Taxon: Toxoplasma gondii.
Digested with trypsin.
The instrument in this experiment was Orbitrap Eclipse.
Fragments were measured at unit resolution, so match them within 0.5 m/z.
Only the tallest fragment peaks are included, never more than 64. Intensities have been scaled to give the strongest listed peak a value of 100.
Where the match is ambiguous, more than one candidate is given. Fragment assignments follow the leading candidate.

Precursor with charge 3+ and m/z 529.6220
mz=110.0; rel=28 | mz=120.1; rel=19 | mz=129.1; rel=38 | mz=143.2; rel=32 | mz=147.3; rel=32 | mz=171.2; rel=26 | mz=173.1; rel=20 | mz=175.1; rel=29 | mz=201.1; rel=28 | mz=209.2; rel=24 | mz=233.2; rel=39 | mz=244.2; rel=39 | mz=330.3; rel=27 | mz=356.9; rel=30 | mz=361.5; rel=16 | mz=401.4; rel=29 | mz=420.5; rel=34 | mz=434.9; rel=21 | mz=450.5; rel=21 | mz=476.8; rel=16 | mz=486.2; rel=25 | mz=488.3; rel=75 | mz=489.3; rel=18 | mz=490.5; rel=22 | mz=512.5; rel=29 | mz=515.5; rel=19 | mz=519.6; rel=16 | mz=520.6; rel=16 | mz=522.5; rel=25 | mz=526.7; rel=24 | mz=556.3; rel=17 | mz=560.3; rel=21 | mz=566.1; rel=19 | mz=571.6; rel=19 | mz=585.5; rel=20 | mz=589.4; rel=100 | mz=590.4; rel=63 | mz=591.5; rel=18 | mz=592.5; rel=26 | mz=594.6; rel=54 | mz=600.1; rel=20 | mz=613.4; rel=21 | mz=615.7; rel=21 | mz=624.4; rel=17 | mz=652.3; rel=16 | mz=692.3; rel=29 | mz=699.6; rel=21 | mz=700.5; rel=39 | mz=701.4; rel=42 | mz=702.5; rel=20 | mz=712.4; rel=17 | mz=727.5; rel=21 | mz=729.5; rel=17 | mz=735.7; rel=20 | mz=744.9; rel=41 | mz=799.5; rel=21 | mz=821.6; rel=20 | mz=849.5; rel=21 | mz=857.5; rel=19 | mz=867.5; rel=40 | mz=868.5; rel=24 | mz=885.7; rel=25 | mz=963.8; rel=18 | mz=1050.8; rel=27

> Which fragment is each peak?
589.4 y5
488.3 y4
594.6 y11(2+)
143.2 a2
401.4 y3
175.1 y1
110.0 imm H
1050.8 y10
171.2 b2
489.3 y4 iso1
963.8 y9
624.4 b6

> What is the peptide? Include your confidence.
1) VAQTHSSSSLTSLIR (99%)

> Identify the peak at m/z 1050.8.
m/z 1050.8 is identified as y10, representing the last 10 residues (SSSSLTSLIR), charge 1+.

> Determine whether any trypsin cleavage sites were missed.
Missed cleavages: none.